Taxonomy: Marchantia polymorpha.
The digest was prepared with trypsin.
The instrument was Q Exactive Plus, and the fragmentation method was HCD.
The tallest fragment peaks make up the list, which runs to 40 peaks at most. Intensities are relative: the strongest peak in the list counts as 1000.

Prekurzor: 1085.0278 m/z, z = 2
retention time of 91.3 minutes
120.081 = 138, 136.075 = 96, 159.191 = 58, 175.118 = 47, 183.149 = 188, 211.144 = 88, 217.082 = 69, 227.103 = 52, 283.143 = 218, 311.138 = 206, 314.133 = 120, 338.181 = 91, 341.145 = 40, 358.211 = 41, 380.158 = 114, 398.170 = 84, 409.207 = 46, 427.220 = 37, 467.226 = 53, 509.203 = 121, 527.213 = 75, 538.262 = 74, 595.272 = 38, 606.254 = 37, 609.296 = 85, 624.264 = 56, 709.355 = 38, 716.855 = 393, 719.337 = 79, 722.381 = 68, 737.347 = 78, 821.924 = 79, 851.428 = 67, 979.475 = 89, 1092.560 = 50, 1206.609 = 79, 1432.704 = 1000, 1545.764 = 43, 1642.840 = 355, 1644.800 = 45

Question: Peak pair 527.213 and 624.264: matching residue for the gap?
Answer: gap=97.051; residue=proline (P); residue mass=97.053

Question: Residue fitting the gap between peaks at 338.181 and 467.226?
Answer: The distance between the peaks is 129.045, which fits the residue mass of glutamate (E), 129.043.

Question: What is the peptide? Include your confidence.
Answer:
* FYSEPIPENLQELAAEYR (99%)

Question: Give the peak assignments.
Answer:
175.118 y1
338.181 y2
467.226 y3
538.262 y4
609.296 y5
722.381 y6
851.428 y7
979.475 y8
1092.560 y9
1206.609 y10
1432.704 y12
716.855 y12^2+
1642.840 y14
821.924 y14^2+
311.138 b2
398.170 b3
527.213 b4
624.264 b5
737.347 b6
380.158 b3-H2O
509.203 b4-H2O
606.254 b5-H2O
719.337 b6-H2O
283.143 a2
709.355 a6
183.149 internal PI-CO
211.144 internal PI
217.082 internal SE
227.103 internal EP
314.133 internal SEP
341.145 internal PEN
427.220 internal SEPI
120.081 Imm-F
136.075 Imm-Y